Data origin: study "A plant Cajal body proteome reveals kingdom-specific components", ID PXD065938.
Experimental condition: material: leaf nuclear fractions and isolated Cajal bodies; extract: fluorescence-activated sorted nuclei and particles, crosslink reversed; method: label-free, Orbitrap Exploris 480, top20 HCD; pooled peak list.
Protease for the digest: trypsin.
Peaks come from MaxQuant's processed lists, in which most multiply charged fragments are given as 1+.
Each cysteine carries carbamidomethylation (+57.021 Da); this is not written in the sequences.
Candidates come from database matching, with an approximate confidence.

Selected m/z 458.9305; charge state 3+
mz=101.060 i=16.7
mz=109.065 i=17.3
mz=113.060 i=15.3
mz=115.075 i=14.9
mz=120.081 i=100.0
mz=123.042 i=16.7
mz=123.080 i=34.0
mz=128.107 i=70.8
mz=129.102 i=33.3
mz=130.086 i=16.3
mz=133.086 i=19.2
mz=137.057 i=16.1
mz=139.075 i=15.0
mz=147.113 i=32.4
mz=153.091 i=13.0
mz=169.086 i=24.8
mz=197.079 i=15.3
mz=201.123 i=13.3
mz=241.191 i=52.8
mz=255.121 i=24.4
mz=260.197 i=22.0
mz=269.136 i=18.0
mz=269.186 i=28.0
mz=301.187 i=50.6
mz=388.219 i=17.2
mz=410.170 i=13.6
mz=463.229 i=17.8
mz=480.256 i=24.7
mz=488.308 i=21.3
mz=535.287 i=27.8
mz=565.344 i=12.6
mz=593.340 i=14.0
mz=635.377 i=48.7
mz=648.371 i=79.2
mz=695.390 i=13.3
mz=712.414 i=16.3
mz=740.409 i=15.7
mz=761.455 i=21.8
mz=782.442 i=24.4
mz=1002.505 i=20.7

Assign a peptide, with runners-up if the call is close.
KVHDLFFDILK
Assignment confidence: 0.99

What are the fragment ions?
120.081 imm F
129.102 y1-H2O
130.086 y1-NH3
147.113 y1
260.197 y2
410.170 int FFD
463.229 b4-NH3
480.256 b4
488.308 y4
565.344 a5
593.340 b5
635.377 y5
712.414 a6
740.409 b6
782.442 y6
1002.505 b8

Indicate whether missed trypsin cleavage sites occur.
After K1; 1 in total.

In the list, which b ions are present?
b4, b5, b6 and b8.

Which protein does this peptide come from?
ATP-dependent helicase BRM (LOC104238854, A0A1U7XYM9, Nicotiana sylvestris), residues 2031 to 2041; it is shared, with other genes numbering 3.

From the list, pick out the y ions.
y1, y2, y4, y5 and y6.